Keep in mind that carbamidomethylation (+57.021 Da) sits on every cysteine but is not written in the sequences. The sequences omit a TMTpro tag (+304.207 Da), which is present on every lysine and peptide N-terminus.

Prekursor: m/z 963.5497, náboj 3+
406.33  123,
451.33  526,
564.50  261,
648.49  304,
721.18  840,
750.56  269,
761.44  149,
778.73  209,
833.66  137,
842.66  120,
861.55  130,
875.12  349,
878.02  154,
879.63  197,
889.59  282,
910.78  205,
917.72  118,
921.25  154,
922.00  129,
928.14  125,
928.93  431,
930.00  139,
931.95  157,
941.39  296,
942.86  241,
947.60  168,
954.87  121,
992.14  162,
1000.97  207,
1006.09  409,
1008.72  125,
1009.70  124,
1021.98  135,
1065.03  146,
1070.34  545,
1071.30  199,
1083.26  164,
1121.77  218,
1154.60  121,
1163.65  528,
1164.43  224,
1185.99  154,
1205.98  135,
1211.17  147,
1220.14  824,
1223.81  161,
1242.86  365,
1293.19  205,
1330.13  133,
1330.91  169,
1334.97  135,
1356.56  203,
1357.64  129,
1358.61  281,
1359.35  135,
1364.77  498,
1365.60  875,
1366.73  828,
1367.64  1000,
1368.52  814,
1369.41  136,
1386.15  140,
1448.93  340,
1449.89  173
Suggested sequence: TLELQASSAQDKEEWIK
Probability: 99%
Formula: C110[13C]21H213N25[15N]6O40
Precursor error: +5.5 ppm
Share of listed intensity explained: 35%
Protein: FYVE, RhoGEF and PH domain-containing protein 4 (FGD4, Q96M96)
Location: 498-514
Assigned peaks:
406.33  123 <b1>,
451.33  526 <y1>,
564.50  261 <y2>,
648.49  304 <b3>,
721.18  840 <y6²⁺>,
750.56  269 <y3>,
761.44  149 <b4>,
778.73  209 <y7²⁺>,
833.66  137 <y8-H2O²⁺>,
842.66  120 <y8²⁺>,
861.55  130 <unknown>,
875.12  349 <unknown>,
878.02  154 <y9²⁺>,
879.63  197 <y4>,
889.59  282 <b5>,
910.78  205 <unknown>,
917.72  118 <unknown>,
921.25  154 <unknown>,
922.00  129 <unknown>,
928.14  125 <unknown>,
928.93  431 <unknown>,
930.00  139 <unknown>,
931.95  157 <unknown>,
941.39  296 <b12²⁺>,
942.86  241 <unknown>,
947.60  168 <unknown>,
954.87  121 <unknown>,
992.14  162 <unknown>,
1000.97  207 <y12²⁺>,
1006.09  409 <unknown>,
1008.72  125 <y5>,
1009.70  124 <unknown>,
1021.98  135 <unknown>,
1065.03  146 <unknown>,
1070.34  545 <b14²⁺>,
1071.30  199 <unknown>,
1083.26  164 <unknown>,
1121.77  218 <unknown>,
1154.60  121 <unknown>,
1163.65  528 <unknown>,
1164.43  224 <unknown>,
1185.99  154 <y15²⁺>,
1205.98  135 <unknown>,
1211.17  147 <unknown>,
1220.14  824 <b16²⁺>,
1223.81  161 <unknown>,
1242.86  365 <unknown>,
1293.19  205 <unknown>,
1330.13  133 <unknown>,
1330.91  169 <unknown>,
1334.97  135 <unknown>,
1356.56  203 <unknown>,
1357.64  129 <unknown>,
1358.61  281 <unknown>,
1359.35  135 <unknown>,
1364.77  498 <unknown>,
1365.60  875 <unknown>,
1366.73  828 <unknown>,
1367.64  1000 <unknown>,
1368.52  814 <unknown>,
1369.41  136 <unknown>,
1386.15  140 <unknown>,
1448.93  340 <b11>,
1449.89  173 <b11 13C>

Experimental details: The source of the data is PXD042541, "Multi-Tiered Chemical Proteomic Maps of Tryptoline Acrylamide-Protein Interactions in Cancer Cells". Organism of origin: Homo sapiens. Digestion of the proteins employed trypsin. Method used for fragmentation: CID. Fragments were measured at unit resolution, so match them within 0.5 m/z.